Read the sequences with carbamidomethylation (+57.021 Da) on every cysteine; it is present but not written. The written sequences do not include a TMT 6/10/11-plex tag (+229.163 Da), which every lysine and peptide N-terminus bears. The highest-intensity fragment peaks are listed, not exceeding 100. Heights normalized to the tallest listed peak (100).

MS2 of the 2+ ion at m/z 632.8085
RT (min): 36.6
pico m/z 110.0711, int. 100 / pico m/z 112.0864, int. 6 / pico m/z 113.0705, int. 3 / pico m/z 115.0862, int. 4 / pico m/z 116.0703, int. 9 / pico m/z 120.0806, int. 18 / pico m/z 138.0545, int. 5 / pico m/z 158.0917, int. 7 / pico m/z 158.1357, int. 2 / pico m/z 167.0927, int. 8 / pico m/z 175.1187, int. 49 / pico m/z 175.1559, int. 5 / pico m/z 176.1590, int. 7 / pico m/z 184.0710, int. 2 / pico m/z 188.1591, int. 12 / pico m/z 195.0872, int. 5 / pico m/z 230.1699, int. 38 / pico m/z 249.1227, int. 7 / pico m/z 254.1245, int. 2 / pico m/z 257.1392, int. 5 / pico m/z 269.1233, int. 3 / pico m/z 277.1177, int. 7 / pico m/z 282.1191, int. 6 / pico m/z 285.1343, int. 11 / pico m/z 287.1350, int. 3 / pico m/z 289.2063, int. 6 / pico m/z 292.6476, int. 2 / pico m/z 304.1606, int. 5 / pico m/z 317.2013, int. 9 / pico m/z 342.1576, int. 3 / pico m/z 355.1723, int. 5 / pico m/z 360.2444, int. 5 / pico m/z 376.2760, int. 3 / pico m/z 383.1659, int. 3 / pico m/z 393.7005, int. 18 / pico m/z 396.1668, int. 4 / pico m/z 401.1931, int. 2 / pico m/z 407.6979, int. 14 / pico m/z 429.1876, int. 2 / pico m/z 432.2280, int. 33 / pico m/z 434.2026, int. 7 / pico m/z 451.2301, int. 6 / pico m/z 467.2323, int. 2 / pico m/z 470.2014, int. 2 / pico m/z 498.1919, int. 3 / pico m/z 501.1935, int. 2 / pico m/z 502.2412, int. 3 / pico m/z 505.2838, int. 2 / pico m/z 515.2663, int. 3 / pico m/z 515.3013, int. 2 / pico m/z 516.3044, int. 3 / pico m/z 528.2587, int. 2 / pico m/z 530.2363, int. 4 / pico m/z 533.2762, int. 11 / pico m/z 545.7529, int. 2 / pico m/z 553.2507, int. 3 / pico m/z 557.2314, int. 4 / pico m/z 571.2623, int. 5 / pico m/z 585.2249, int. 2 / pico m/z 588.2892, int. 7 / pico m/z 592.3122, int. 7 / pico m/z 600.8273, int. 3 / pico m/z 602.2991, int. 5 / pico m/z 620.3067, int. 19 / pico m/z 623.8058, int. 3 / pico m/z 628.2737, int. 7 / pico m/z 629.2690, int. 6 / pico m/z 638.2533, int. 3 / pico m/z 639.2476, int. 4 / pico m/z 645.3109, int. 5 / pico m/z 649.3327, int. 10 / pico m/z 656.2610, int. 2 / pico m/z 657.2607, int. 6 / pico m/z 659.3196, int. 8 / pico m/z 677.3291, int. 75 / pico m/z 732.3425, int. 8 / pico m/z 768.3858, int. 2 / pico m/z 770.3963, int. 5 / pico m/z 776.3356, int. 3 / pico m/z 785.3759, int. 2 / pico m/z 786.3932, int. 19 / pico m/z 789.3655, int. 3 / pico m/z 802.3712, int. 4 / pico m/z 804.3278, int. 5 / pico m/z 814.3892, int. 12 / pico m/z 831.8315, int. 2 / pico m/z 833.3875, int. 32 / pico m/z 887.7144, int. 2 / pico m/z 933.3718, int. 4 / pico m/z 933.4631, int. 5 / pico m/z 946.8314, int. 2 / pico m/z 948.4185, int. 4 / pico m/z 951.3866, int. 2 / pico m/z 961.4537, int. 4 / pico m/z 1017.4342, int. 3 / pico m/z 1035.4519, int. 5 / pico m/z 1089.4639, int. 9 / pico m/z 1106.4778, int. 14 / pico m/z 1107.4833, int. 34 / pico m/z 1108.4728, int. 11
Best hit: SDTSGHFER, 0.99
Calculated mass: 1263.6047 Da
Matched intensity: 69%
Bond coverage: 8 of 8
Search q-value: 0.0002
Protein's organism: Homo sapiens
Stretches of unproven order: none
Fragment ions: immonium H = 110.07; b5 = 677.33; y1 = 175.12; cleaved tag = 230.17; b2 = 432.23; y7 = 833.39; b4 = 620.31; a6 = 786.39; immonium F = 120.08; b6++ = 407.70; b6 = 814.39; int(HF) = 285.13; b3 = 533.28; a5 = 649.33; b1 = 317.20; y6 = 732.34; int(GH-CO) = 167.09; b5-H2O = 659.32; y4 = 588.29; y1-NH3 = 158.09; y3-NH3 = 434.20; int(FE) = 277.12; int(FE-CO) = 249.12; a4 = 592.31; y3 = 451.23; a1 = 289.21; int(SGH) = 282.12; immonium R-NH3 = 112.09; y5 = 645.31; int(GH) = 195.09; y2 = 304.16; b4-H2O = 602.30; y4-NH3 = 571.26; a7 = 933.46; int(HF-CO) = 257.14; y8 = 948.42; b7 = 961.45; y2-NH3 = 287.14; int(TSGH) = 383.17; precursor-H2O++ = 623.81; int(GHF) = 342.16; b3-H2O = 515.27; a3 = 505.28; int(SGHF) = 429.19; b8++ = 545.75

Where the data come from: Material from Homo sapiens was analysed. Cleaved with trypsin. Data were collected on Q Exactive.